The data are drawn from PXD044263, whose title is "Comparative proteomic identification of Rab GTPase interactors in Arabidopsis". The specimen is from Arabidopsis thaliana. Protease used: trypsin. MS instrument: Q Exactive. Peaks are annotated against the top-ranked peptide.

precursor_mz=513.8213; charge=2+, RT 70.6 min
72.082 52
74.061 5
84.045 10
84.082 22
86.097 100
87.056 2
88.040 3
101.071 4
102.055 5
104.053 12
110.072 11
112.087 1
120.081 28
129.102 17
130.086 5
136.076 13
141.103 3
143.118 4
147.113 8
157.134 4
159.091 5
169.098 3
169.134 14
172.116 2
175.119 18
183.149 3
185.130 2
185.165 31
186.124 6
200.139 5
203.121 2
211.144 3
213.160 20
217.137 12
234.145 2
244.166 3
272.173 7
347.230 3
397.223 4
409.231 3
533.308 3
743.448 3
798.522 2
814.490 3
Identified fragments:
y1: 147.113
y2: 234.145
y3: 347.230
y4: 533.308
y6: 743.448
y7: 814.490
b2: 213.160
y1-H2O: 129.102
y1-NH3: 130.086
a2: 185.165
int(AP-CO): 141.103
int(LA-CO): 157.134
int(AP): 169.098
int(PL-CO): 183.149
int(LA): 185.130
int(PL): 211.144
int(PLW): 397.223
immonium V: 72.082
immonium K-NH3: 84.082
immonium L/I: 86.097
immonium W: 159.091
Ranking:
- VLAPLWLSK (confidence 0.99)
Modifications: none
Formula: C51H83N11O11
Calculated monoisotopic mass: 1025.6274 Da
Cleavages seen: 6 of 8
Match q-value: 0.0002
Stretches of unproven order: V1-L2, P4-L5